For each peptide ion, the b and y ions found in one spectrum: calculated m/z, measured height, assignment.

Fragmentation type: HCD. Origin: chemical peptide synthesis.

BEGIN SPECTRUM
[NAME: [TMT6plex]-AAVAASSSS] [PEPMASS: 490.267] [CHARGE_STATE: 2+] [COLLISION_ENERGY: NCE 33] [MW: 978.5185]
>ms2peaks
{542.350, 100} (b4)
{613.387, 62} (b5)
{471.313, 44} (b3)
{700.419, 30} (b6)
{193.082, 23} (y2)
{787.451, 7} (b7)
{372.244, 5} (b2)
{106.050, 4} (y1)
{301.207, 4} (b1)
END SPECTRUM

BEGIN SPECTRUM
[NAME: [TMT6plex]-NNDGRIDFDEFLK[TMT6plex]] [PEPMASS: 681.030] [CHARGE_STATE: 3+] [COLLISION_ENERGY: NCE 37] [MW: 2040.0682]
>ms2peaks
{507.762, 100} (b7++)
{638.810, 90} (b9++)
{734.904, 87} (y10++)
{376.276, 80} (y1)
{573.283, 77} (b3)
{765.471, 53} (y4)
{489.360, 43} (y2)
{636.428, 33} (y3)
{1027.566, 30} (y6)
{703.331, 23} (b10++)
{393.706, 20} (b5++)
{880.498, 20} (y5)
{776.865, 13} (b11++)
{344.213, 10} (b1)
{630.304, 10} (b4)
{1142.593, 10} (y7)
{458.256, 7} (b2)
{581.296, 7} (b8++)
{833.407, 7} (b12++)
{849.438, 7} (y12++)
{450.248, 3} (b6++)
END SPECTRUM

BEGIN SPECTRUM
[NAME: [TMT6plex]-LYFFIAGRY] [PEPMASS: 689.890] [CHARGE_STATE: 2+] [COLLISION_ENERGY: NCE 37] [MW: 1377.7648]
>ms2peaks
{800.454, 100} (b4)
{1036.525, 77} (y8)
{343.254, 66} (b1)
{653.386, 61} (b3)
{873.462, 57} (y7)
{506.318, 53} (b2)
{913.539, 43} (b5)
{984.576, 18} (b6)
{726.393, 17} (y6)
{1041.597, 16} (b7)
{599.353, 14} (b8++)
{182.081, 11} (y1)
{579.325, 11} (y5)
{466.241, 8} (y4)
{395.204, 5} (y3)
END SPECTRUM

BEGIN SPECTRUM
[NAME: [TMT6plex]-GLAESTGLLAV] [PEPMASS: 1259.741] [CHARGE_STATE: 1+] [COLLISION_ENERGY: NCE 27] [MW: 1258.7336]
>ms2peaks
{1071.625, 100} (b9)
{958.541, 76} (b8)
{1142.662, 73} (b10)
{600.355, 33} (b4)
{788.435, 25} (b6)
{845.457, 25} (b7)
{687.387, 19} (b5)
{471.313, 12} (b3)
{400.276, 9} (b2)
{287.192, 2} (b1)
END SPECTRUM

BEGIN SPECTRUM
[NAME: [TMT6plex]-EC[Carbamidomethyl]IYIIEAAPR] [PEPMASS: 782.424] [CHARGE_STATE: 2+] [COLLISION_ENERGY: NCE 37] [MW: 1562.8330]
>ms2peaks
{414.246, 100} (y4)
{795.391, 65} (b4)
{359.213, 58} (b1)
{272.172, 51} (y2)
{519.243, 51} (b2)
{908.475, 49} (b5)
{632.328, 40} (b3)
{175.119, 31} (y1)
{932.520, 20} (y8)
{1021.559, 18} (b6)
{1205.635, 17} (y10)
{343.209, 16} (y3)
{1150.602, 16} (b7)
{656.373, 13} (y6)
{769.457, 12} (y7)
{543.289, 11} (y5)
{1045.604, 10} (y9)
{1221.639, 8} (b8)
{1292.676, 5} (b9)
END SPECTRUM

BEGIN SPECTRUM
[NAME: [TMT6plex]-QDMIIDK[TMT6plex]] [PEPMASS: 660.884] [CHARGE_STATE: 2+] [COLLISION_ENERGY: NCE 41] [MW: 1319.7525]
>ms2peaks
{473.256, 100} (b2)
{376.276, 76} (y1)
{604.296, 60} (b3)
{717.380, 33} (b4)
{358.229, 25} (b1)
{491.303, 23} (y2)
{604.387, 22} (y3)
{945.491, 21} (b6)
{848.511, 15} (y5)
{830.464, 12} (b5)
{963.538, 12} (y6)
{359.239, 3} (y4++)
END SPECTRUM

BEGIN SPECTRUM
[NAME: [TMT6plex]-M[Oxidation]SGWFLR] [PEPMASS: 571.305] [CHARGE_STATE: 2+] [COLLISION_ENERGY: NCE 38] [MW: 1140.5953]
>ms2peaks
{175.119, 100} (y1)
{678.372, 38} (y5)
{765.404, 34} (y6)
{707.338, 16} (b4)
{854.407, 10} (b5)
{521.259, 7} (b3)
{288.203, 6} (y2)
{377.206, 4} (b1)
{435.271, 4} (y3)
{464.238, 2} (b2)
{621.351, 2} (y4)
END SPECTRUM

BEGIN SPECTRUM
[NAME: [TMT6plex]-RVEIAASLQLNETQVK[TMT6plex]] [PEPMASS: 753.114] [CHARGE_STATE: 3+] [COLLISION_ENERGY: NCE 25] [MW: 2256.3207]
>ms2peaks
{599.361, 100} (b9++)
{777.446, 90} (b12++)
{655.903, 80} (b10++)
{376.276, 60} (y1)
{704.450, 60} (y4)
{947.536, 60} (y6)
{475.344, 50} (y2)
{712.925, 50} (b11++)
{827.970, 50} (b13++)
{891.999, 50} (b14++)
{603.403, 40} (y3)
{941.533, 40} (b15++)
{833.493, 30} (y5)
{1060.620, 30} (y7)
{535.332, 20} (b8++)
{1197.715, 20} (b9)
{530.814, 10} (y7++)
{1069.657, 10} (b8)
{1188.679, 10} (y8)
{1310.799, 10} (b10)
END SPECTRUM

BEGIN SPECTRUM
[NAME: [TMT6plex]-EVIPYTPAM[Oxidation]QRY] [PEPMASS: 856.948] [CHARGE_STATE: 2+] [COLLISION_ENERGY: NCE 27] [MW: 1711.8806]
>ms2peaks
{571.365, 100} (b3)
{1142.530, 59} (y9)
{458.281, 48} (b2)
{359.213, 24} (b1)
{932.529, 17} (b6)
{1255.614, 11} (y10)
{831.481, 8} (b5)
{1354.682, 8} (y11)
{766.411, 7} (b11++)
{781.366, 7} (y6)
{882.414, 4} (y7)
{1100.619, 3} (b8)
{466.241, 2} (y3)
{571.769, 2} (y9++)
{668.418, 2} (b4)
{1045.477, 2} (y8)
END SPECTRUM

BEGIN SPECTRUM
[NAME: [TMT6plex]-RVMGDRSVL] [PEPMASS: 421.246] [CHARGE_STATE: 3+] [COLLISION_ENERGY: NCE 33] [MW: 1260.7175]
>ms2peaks
{394.718, 100} (b5++)
{646.352, 88} (y6)
{132.102, 82} (y1)
{193.639, 52} (b1++)
{474.303, 36} (y4)
{777.392, 27} (y7)
{589.330, 15} (y5)
{876.461, 15} (y8)
{472.768, 12} (b6++)
{231.170, 9} (y2)
{516.285, 9} (b7++)
{243.174, 6} (b2++)
{337.204, 6} (b4++)
{386.271, 6} (b1)
{565.819, 6} (b8++)
{788.429, 6} (b5)
{308.694, 3} (b3++)
END SPECTRUM

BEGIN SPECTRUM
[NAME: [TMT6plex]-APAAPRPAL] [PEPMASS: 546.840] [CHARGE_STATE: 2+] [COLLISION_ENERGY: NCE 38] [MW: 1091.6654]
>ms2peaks
{301.207, 100} (b1)
{792.473, 76} (y8)
{397.248, 62} (b6++)
{540.334, 59} (b4)
{300.192, 38} (y3)
{793.488, 31} (b6)
{469.297, 16} (b3)
{553.346, 11} (y5)
{481.293, 8} (b8++)
{396.740, 6} (y8++)
{624.383, 5} (y6)
{695.420, 5} (y7)
{203.139, 3} (y2)
{398.260, 2} (b2)
{445.774, 2} (b7++)
{637.387, 2} (b5)
{456.293, 1} (y4)
END SPECTRUM